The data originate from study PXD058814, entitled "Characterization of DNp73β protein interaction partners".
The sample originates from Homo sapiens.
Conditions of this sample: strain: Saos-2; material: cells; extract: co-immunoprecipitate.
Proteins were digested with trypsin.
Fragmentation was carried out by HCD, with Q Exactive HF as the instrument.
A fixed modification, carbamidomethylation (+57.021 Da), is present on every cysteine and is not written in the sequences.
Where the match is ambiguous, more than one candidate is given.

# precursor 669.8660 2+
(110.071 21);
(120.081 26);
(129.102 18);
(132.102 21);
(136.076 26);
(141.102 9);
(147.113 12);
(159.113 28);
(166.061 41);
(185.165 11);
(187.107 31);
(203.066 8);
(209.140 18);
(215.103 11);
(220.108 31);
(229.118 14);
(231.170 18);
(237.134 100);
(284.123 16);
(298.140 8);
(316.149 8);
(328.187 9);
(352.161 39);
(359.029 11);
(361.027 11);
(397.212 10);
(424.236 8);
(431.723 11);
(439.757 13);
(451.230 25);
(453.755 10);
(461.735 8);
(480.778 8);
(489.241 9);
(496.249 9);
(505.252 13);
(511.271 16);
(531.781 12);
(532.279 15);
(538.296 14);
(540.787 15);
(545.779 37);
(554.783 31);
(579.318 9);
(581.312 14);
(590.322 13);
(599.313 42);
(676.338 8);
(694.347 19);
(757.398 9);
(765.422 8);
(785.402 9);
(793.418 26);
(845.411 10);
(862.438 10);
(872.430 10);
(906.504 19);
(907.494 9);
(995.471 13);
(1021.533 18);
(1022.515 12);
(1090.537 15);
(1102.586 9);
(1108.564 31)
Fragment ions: 132.102 y1 +L; 231.170 y2 +V; 1102.586 y10; 237.134 b2 +VH; 352.161 b3 +D; 451.230 b4 +V; 579.318 b5 +K; 694.347 b6 +D; 793.418 b7 +V; 397.212 b7^2; 906.504 b8 +L; 453.755 b8^2; 1021.533 b9 +D; 511.271 b9^2; 1108.564 b10 +S; 554.783 b10^2; 676.338 b6-18; 1090.537 b10-18; 545.779 b10-18^2; 209.140 a2; 765.422 a7; 159.113 int. SV-28; 187.107 int. SV; 203.066 int. DS; 215.103 int. DV; 229.118 int. LD; 298.140 int. LDS-18; 316.149 int. LDS; 328.187 int. DVL; 110.071 H immonium
Possible sequences:
#1 VHDVKDVLDSVL | very high, 99%
PTMs: none | Elemental formula: C59H99N15O20 | Cleavages seen: 10 of 11 | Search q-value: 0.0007 | Source protein: Dermcidin (DCD, P81605) | Location: 99-110 | Cleavage: one end was not made by the enzyme